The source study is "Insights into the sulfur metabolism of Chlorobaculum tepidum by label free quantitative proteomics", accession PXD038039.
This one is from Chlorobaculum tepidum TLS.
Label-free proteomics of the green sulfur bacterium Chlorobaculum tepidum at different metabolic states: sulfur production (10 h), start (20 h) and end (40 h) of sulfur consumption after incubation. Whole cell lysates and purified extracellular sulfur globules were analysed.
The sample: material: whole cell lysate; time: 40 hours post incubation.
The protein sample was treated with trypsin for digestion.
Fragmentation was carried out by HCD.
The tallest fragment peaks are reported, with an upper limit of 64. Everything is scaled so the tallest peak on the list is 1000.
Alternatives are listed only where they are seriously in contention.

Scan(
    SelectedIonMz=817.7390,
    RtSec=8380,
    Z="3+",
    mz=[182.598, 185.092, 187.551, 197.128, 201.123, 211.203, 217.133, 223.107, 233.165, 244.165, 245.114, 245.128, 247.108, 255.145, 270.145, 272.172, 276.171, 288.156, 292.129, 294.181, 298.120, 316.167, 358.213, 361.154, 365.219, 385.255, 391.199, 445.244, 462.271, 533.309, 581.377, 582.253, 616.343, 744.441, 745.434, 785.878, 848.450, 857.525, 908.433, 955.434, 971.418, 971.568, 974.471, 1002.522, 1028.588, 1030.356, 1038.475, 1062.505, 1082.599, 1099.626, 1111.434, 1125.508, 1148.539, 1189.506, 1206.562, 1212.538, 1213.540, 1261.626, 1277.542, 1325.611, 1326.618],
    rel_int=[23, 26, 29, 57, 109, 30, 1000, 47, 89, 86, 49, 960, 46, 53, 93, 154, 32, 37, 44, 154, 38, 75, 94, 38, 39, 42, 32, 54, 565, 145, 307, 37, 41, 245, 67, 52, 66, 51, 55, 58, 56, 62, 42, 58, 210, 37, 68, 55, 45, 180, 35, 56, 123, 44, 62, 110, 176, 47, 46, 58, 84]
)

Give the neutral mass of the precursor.
2450.195 Da; that is (m/z − 1.00728) times 3.

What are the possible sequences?
SLSYEETDDAQIAGNIYPVIPR (confident, 99%)

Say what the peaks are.
y5: 581.377
y6: 744.441
y9: 1028.588
y10: 1099.626
y2: 272.172
b2: 201.123
b3-H2O: 270.145
y8: 971.568
y2-NH3: 255.145
y7: 857.525
y10-NH3: 1082.599
y3: 385.255
b3: 288.156
b10: 1111.434
internal-NIY: 391.199

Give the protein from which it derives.
Multidrug resistance protein A (emrA, Q8KG63), residues 49 to 70.

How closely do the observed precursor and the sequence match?
Since the calculated m/z is 817.7395, the error works out to -0.6 ppm.

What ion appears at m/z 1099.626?
The identity of the m/z 1099.626 peak is y10: the last 10 residues (AGNIYPVIPR), charge 1+.